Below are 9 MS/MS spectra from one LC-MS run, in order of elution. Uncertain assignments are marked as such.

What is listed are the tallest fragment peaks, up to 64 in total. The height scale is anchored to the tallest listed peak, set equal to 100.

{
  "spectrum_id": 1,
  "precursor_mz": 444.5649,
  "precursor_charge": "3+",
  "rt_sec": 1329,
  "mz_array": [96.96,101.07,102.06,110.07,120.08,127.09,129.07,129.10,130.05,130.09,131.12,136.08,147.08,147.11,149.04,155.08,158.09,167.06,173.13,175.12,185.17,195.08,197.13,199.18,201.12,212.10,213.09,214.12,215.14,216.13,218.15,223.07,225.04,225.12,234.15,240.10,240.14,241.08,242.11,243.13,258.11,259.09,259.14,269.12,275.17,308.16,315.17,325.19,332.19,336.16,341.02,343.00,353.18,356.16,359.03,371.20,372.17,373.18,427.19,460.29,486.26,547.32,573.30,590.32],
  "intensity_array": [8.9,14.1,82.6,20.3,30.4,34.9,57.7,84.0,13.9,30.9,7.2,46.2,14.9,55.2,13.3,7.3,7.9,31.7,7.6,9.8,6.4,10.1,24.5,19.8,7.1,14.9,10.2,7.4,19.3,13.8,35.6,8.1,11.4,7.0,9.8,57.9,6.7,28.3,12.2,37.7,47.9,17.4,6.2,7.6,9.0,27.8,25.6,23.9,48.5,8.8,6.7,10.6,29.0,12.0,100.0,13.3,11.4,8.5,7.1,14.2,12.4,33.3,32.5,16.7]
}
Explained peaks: 147.11 y1 +K; 218.15 y2 +A; 332.19 y3 +N; 590.32 y5 +SK[+43.0058]; 258.11 b2 +EQ; 371.20 b3 +I; 129.10 y1-H2O; 130.09 y1-NH3; 201.12 y2-NH3; 315.17 y3-NH3; 486.26 y4-NH3; 573.30 y5-NH3; 240.10 b2-H2O; 241.08 b2-NH3; 353.18 b3-H2O; 102.06 a1; 372.17 IEE internal; 373.18 SK[+43.0058]N internal; 101.07 Q immonium
First choice: EQIEELSK[+43.0058]NAK, 90%
Molecular formula: C55H94N16O22; Calculated monoisotopic mass: 1330.6729 Da; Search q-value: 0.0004

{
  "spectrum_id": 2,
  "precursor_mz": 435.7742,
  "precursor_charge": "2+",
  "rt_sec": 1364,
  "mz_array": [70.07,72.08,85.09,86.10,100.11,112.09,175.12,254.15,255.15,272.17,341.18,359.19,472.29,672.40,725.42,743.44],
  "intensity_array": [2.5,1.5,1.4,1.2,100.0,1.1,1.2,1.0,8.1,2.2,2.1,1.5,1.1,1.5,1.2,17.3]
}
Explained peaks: 175.12 y1 +R; 472.29 y4 +SPI; 70.07 P immonium; 72.08 V immonium; 86.10 L/I immonium; 112.09 R-NH3 immonium
First choice: TVVVSPIR, 40%; alternatively VVSLSIPR, 10%; alternatively VVLSVTPR, 10%; alternatively TVVVSIPR, 10%; alternatively other, 30%

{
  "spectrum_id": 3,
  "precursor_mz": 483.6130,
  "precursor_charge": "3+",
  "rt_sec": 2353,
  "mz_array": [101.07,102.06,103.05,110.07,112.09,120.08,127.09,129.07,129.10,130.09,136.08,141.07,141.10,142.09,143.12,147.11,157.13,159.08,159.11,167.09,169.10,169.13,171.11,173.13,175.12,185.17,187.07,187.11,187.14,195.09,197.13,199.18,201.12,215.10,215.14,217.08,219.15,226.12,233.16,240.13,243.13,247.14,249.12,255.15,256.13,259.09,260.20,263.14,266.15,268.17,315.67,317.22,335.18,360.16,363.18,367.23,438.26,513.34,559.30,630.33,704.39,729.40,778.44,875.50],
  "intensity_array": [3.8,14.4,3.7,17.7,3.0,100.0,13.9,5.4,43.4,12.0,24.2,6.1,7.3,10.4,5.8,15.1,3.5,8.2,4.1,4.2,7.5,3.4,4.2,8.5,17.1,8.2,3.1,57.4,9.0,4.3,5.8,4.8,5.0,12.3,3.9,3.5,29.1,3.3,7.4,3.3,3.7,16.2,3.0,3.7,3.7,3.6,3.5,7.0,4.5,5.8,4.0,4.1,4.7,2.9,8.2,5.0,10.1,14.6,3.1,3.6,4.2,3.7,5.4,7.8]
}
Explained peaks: 147.11 y1 +K; 317.22 y3 +AV; 159.11 y3++; 513.34 y5 +PV; 875.50 y9; 438.26 y9++; 215.10 b2 +DV; 129.10 y1-H2O; 130.09 y1-NH3; 187.11 a2; 101.07 AG-CO internal; 129.07 AG internal; 141.10 PA-CO internal; 143.12 VA-CO internal; 167.09 GH-CO internal; 169.10 PA internal; 169.13 PV-CO internal; 171.11 VA internal; 195.09 GH internal; 197.13 PV internal; 219.15 VF-CO internal; 226.12 PAG internal; 247.14 VF internal; 268.17 PVA internal; 363.18 PAGH internal; 367.23 PVAV internal; 559.30 PAGHPV internal; 110.07 H immonium; 120.08 F immonium
First choice: DVFVIPAGHPVAVK, 65%; alternatively other, 35%

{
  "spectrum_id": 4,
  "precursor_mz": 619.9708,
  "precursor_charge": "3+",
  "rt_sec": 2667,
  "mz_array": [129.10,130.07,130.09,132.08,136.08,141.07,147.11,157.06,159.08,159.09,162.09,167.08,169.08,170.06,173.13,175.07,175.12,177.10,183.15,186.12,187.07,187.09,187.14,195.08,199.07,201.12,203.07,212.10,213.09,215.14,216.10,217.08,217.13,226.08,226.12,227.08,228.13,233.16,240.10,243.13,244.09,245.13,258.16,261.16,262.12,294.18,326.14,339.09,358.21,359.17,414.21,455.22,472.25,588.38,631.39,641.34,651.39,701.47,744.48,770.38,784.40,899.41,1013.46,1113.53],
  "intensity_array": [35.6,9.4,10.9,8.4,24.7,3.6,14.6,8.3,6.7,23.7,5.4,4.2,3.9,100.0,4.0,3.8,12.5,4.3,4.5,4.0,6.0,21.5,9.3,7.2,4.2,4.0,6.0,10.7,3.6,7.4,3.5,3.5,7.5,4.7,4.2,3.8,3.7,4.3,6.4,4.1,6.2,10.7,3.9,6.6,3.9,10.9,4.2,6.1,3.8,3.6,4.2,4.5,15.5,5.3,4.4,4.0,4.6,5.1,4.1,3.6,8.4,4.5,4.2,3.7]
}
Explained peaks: 147.11 y1 +K; 261.16 y2 +N; 472.25 y4 +PN; 129.10 y1-H2O; 130.09 y1-NH3; 455.22 y4-NH3; 159.09 W immonium
First choice: [+57.0215]-IESEGGLIETWNPNNK, 15%; alternatively IESEGGLIE[+57.0215]TWNPNNK, 10%; alternatively IESE[+57.0215]GGLIETWNPNNK, 10%; alternatively other, 65%
The peaks do not settle the modification site.

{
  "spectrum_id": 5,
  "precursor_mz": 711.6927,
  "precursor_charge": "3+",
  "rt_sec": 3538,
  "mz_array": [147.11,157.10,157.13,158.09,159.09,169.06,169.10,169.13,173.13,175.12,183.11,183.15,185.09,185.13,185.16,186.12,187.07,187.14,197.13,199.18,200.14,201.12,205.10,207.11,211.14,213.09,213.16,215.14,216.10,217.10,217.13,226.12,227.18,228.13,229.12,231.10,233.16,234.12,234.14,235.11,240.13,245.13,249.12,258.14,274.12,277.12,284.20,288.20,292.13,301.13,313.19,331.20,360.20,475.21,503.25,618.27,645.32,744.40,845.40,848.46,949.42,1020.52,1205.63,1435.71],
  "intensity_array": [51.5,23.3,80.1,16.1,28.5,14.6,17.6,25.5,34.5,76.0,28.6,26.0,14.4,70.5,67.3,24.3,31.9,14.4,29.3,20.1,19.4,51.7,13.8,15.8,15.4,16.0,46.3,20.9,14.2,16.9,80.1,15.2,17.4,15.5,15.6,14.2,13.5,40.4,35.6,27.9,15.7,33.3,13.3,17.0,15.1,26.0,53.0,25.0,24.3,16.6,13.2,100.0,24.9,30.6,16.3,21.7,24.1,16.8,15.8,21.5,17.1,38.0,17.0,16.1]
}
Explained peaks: 147.11 y1 +K; 234.14 y2 +S; 331.20 y3 +P; 503.25 y5 +GD; 618.27 y6 +D; 845.40 y8 +VQ; 245.13 b2 +PF; 949.42 b7; 475.21 b7++; 313.19 y3-H2O; 157.10 y3-H2O++; 301.13 y6-NH3++; 217.13 a2
First choice: PFFEQYHLIIVQDGDPSK, 90%
Molecular formula: C100H145N23O29; Calculated monoisotopic mass: 2132.0579 Da; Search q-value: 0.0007

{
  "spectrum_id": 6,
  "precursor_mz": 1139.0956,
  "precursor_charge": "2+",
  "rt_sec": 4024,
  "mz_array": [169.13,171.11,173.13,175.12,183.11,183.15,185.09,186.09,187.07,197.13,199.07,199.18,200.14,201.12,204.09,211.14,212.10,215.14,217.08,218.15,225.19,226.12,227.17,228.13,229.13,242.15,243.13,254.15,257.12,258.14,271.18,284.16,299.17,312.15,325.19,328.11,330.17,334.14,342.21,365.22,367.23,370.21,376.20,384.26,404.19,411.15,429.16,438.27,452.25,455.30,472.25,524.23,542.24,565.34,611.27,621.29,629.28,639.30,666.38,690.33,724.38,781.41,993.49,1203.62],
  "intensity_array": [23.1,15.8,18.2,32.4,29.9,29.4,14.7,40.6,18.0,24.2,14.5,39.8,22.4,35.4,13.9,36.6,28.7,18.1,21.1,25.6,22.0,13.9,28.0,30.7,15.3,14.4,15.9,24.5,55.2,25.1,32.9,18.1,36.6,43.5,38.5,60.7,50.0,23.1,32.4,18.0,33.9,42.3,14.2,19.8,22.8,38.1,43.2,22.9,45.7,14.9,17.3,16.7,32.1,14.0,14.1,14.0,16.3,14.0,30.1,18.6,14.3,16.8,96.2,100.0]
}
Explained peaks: 218.15 y2 +AK; 365.22 y3 +F; 452.25 y4 +S; 565.34 y5 +L; 666.38 y6 +T; 781.41 y7 +D; 993.49 y9 +PD; 1203.62 y11 +PL; 227.17 b2 +LL; 200.14 y2-H2O; 201.12 y2-NH3; 199.18 a2; 186.09 GGA internal; 228.13 LGG internal; 254.15 GVP internal; 257.12 GGAA internal; 258.14 TGV internal; 299.17 LGGA internal; 312.15 DTL-H2O internal; 328.11 PDD internal; 330.17 DTL internal; 334.14 AFD internal; 367.23 GVPL internal; 429.16 PDDT internal; 542.24 PDDTL internal; 629.28 PDDTLS internal; 639.30 PLPDDT internal
First choice: LLGGAAFDATGVPLPDDTLSFAK with an M+1 precursor, 90%
Molecular formula: C104H162N24O33; Calculated monoisotopic mass: 2275.1736 Da; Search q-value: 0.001

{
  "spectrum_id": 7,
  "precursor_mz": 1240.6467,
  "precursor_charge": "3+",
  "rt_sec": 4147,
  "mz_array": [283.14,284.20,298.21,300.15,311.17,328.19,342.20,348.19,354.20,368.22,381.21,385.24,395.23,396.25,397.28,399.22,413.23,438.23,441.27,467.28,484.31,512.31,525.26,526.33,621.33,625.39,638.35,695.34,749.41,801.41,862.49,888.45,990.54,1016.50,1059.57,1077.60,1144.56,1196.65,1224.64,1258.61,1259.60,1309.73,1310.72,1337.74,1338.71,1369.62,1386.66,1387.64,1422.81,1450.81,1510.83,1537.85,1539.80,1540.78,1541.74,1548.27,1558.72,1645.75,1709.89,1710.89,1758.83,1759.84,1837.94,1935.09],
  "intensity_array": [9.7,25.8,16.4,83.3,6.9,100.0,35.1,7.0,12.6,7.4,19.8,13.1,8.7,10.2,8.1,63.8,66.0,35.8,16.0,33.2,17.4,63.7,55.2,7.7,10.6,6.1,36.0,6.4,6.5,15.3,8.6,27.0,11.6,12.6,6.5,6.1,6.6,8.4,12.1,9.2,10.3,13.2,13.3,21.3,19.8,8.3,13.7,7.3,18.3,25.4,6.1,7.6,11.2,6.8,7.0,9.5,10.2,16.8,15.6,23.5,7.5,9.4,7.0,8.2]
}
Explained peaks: 381.21 y3 +FSK; 438.23 y4 +G; 525.26 y5 +S; 638.35 y6 +L; 801.41 y7 +Y; 888.45 y8 +S; 1016.50 y9 +Q; 1144.56 y10 +Q; 1258.61 y11 +N; 1386.66 y12 +Q; 1558.72 y14 +GN[+0.9840]; 1645.75 y15 +S; 1758.83 y16 +L; 1548.27 y28++; 328.19 b3 +VLD; 441.27 b4 +L; 512.31 b5 +A; 625.39 b6 +I; 311.17 y6-NH3++; 1369.62 y12-NH3; 484.31 a5; 283.14 PGQ internal; 298.21 LAI internal; 300.15 DLA internal; 342.20 LDL internal; 348.19 SFL internal; 413.23 LDLA internal; 1259.60 y11 iso1; 1759.84 y16 iso1
First choice: VLDLAIPVNRPGQLQSFLLSGN[+0.9840]QNQQSYLSGFSK, 65%; alternatively VLDLAIPVNRPGQLQSFLLSGNQ[+0.9840]NQQSYLSGFSK, 15%; alternatively VLDLAIPVNRPGQLQSFLLSGNQN[+0.9840]QQSYLSGFSK, 15%
The peaks do not settle the modification site.

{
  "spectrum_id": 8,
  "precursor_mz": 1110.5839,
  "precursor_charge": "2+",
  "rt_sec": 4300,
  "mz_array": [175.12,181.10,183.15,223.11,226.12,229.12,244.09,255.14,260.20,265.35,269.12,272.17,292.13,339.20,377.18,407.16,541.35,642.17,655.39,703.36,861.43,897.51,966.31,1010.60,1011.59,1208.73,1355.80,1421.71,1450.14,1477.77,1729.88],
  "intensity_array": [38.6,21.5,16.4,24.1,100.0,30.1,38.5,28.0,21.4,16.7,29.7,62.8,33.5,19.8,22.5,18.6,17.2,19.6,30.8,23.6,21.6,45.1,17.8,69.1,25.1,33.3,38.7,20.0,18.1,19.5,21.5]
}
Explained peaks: 175.12 y1 +R; 272.17 y2 +P; 541.35 y5 +GVI; 655.39 y6 +N; 897.51 y8 +LE; 1010.60 y9 +L; 1208.73 y11 +VV; 1355.80 y12 +F; 255.14 y2-NH3; 407.16 YQD internal
First choice: LSYQDEEFVVLLENGVIPR, 90%
Molecular formula: C101H158N24O32; Calculated monoisotopic mass: 2219.1474 Da; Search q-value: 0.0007

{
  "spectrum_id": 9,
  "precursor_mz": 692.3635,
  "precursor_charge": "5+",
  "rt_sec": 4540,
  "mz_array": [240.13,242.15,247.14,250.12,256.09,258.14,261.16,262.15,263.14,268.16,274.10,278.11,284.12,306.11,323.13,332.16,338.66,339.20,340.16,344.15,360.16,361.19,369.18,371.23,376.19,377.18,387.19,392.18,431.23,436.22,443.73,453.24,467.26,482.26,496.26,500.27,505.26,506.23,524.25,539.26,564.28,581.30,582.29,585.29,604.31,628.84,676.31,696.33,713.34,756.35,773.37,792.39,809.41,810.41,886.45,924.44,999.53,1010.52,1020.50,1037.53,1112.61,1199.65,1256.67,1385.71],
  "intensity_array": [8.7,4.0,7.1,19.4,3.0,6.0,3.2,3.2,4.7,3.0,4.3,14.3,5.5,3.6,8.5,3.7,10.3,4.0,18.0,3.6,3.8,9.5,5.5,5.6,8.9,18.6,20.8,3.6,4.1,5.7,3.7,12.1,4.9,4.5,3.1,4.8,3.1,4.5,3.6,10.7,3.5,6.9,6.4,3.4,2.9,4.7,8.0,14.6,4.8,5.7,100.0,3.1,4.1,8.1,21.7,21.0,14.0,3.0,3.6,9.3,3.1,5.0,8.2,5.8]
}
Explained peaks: 262.15 y2 +SR; 376.19 y3 +N; 539.26 y4 +Y; 676.31 y5 +H; 338.66 y5++; 773.37 y6 +P; 387.19 y6++; 886.45 y7 +L; 443.73 y7++; 999.53 y8 +L; 500.27 y8++; 1112.61 y9 +L; 1199.65 y10 +S; 1256.67 y11 +G; 628.84 y11++; 1385.71 y12 +E; 756.35 y6-NH3; 240.13 KE-H2O internal; 242.15 QL internal; 247.14 FV internal; 250.12 YN-CO internal; 256.09 EGS-H2O internal; 258.14 KE internal; 261.16 IF internal; 274.10 EGS internal; 278.11 YN internal; 344.15 DLD internal; 361.19 FVN internal; 371.23 EIK internal
First choice: ENSQLQDLDIFVNSVEIKEGSLLLPHYNSR, 90%
Molecular formula: C152H241N41O51; Calculated monoisotopic mass: 3456.7525 Da; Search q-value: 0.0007

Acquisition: Proteolysis was carried out with trypsin. Frag. method: HCD.